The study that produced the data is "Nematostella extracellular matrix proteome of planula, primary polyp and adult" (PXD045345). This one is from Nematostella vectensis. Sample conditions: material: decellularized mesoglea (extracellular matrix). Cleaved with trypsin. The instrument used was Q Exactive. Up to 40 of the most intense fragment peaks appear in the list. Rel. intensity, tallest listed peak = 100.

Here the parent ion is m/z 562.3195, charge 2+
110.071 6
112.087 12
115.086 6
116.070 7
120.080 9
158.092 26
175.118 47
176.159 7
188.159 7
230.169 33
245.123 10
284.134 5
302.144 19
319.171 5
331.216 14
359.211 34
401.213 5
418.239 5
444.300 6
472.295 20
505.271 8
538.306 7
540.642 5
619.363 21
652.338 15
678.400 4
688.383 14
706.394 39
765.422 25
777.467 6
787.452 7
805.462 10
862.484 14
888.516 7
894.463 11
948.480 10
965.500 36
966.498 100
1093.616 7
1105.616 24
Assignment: [TMT6plex]-EIFSVGSR (prob. 99%)
Mods: a TMT 6/10/11-plex tag on the N-terminus | Calculated mass: 1122.6236 Da | Precursor mass error: +0.7 ppm | Share of listed intensity explained: 62%
Labelled peaks:
* 112.087 = R-NH3 immonium
* 120.080 = F immonium
* 158.092 = y(1)-NH3
* 175.118 = y(1)
* 230.169 = whole tag
* 245.123 = y(2)-NH3
* 302.144 = y(3)-NH3
* 319.171 = y(3)
* 331.216 = a(1)
* 359.211 = b(1)
* 401.213 = y(4)-NH3
* 418.239 = y(4)
* 444.300 = a(2)
* 472.295 = b(2)
* 505.271 = y(5)
* 619.363 = b(3)
* 652.338 = y(6)
* 678.400 = a(4)
* 688.383 = b(4)-H2O
* 706.394 = b(4)
* 765.422 = y(7)
* 777.467 = a(5)
* 787.452 = b(5)-H2O
* 805.462 = b(5)
* 862.484 = b(6)